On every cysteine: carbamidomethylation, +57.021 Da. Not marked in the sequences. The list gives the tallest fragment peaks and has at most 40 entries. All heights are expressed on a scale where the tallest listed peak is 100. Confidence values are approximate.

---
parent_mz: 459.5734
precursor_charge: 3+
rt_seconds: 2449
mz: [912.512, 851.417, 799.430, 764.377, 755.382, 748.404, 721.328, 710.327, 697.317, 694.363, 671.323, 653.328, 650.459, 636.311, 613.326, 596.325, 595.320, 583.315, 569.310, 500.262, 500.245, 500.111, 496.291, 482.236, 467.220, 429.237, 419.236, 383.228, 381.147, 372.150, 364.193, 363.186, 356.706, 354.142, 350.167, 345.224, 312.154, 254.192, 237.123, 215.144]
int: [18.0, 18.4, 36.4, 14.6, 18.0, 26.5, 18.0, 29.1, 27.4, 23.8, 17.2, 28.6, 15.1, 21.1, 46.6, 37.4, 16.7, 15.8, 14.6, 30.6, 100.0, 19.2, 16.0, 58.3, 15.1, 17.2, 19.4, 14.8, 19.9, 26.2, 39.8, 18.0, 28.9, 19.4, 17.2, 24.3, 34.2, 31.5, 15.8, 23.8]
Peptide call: TYAELSVLHSEK (prob. 99%)
PTMs: none
Mass error: +0.0 ppm
Share of listed intensity explained: 38%
Bond coverage: 6 of 11
Neutral mass: 1375.698 Da
Annotation:
237.12,a2
354.14,int HSE
356.71,y6++
363.19,y3
467.22,int LHSE
482.24,y4-H2O
500.25,y4
595.32,y5-H2O
613.33,y5
764.38,b7
799.43,y7
912.51,y8

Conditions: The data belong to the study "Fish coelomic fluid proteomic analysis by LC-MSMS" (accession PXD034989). For digestion, trypsin was used. Recorded on timsTOF Pro.